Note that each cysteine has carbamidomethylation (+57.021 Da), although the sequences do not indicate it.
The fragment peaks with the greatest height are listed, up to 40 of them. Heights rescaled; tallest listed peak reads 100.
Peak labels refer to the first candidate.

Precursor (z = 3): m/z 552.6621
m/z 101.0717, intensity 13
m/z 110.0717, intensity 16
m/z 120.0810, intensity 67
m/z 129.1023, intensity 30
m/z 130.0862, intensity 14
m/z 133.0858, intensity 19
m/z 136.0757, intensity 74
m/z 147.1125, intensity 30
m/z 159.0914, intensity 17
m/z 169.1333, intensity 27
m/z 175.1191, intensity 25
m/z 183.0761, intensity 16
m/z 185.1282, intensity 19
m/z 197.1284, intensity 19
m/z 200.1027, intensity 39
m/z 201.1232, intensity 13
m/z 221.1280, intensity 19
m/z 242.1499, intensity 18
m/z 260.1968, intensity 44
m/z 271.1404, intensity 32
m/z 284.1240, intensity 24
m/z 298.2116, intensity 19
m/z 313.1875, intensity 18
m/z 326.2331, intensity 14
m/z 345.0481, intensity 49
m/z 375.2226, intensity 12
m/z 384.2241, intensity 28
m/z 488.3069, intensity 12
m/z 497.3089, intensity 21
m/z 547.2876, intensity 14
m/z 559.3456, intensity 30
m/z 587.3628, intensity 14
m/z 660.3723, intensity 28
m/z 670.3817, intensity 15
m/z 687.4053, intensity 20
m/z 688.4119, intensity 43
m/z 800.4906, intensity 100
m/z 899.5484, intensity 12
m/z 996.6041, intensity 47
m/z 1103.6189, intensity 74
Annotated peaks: y1 = 147.1125, y2 = 260.1968, y3 = 375.2226, y4 = 488.3069, y5 = 559.3456, y6 = 687.4053, y7 = 800.4906, y8 = 899.5484, y9 = 996.6041, b2 = 200.1027, b3 = 271.1404, b4 = 384.2241, b5 = 497.3089, b6 = 660.3723, y1-H2O = 129.1023, y1-NH3 = 130.0862, y6-NH3 = 670.3817, b2-NH3 = 183.0761, int. PV-CO = 169.1333, int. AL = 185.1282, int. PV = 197.1284, int. LQ = 242.1499, int. ALI = 298.2116, int. QAL = 313.1875, imm Q = 101.0717, imm Y = 136.0757
Proposed peptide: AQALIYPVLQALDLK [firm]
Molecular formula: C78H130N18O21
Monoisotopic mass: 1654.9658 Da
Precursor mass error: -0.8 ppm
Matched intensity: 64%
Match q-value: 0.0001
Protein: Arylacetamide deacetylase isoform X1 (aadac, A0ACD6B5H8)
Residues: 218-232
Organism: Danio rerio
Order not shown by the fragments: A1-Q2

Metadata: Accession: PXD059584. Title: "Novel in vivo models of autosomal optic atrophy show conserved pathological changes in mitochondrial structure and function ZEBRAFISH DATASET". The sample analysed here came from Danio rerio. Experimental condition: material: larval heads. Enzymatic digestion was performed using trypsin. Recorded on Q Exactive. Fragments with a clear isotope pattern were recalculated as singly charged ions.